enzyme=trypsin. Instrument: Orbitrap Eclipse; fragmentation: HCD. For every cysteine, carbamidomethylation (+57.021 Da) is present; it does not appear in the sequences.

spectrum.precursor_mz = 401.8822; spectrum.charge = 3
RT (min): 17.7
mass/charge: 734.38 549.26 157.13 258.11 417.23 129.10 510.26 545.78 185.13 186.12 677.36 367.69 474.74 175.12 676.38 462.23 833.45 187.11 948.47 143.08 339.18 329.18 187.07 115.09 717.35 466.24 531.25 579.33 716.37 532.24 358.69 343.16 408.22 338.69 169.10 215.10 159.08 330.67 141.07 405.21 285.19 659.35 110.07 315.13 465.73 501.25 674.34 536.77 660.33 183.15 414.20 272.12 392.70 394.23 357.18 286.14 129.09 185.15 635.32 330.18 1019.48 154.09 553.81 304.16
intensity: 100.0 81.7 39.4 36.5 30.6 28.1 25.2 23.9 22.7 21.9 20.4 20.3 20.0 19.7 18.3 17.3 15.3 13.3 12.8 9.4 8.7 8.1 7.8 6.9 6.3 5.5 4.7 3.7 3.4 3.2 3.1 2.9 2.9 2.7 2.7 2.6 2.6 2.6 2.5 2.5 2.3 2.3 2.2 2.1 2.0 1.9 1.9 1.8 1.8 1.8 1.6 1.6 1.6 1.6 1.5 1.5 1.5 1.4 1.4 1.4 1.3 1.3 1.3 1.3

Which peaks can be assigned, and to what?
y1 +R = 175.12; y2 +E = 304.16; y3 +T = 405.21; y4 +G = 462.23; y5 +S = 549.26; y6 +K = 677.36; y6^2 = 339.18; y7 +G = 734.38; y7^2 = 367.69; y8 +V = 833.45; y8^2 = 417.23; y9 +D = 948.47; y9^2 = 474.74; y10^2 +A = 510.26; y11^2 +A = 545.78; b2 +LA = 185.13; y5-18 = 531.25; y6-18 = 659.35; y6-17 = 660.33; y6-18^2 = 330.18; y6-17^2 = 330.67; y7-18 = 716.37; y7-17 = 717.35; y7-18^2 = 358.69; y8-18^2 = 408.22; y9-18^2 = 465.73; y10-18^2 = 501.25; y11-18^2 = 536.77; a2 = 157.13; internal AA-28 = 115.09; internal GT-18 = 141.07; internal AA = 143.08; internal GT = 159.08; internal GK = 186.12; internal AD = 187.07; internal DV-28 = 187.11; internal DV = 215.10; internal AAD = 258.11; internal DVG = 272.12; internal VGK = 285.19; internal ADV = 286.14; internal ADVG = 343.16

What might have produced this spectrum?
LAADVGKSGTER [0.99]

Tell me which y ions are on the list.
y1, y2, y3, y4, y5, y6, y7, y8, y9, y10 and y11.

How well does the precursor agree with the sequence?
Referenced to the computed m/z of 401.8824, the error is -0.6 ppm.

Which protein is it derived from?
ADP/ATP translocase 3 (SLC25A6, P12236), residues 141 to 152.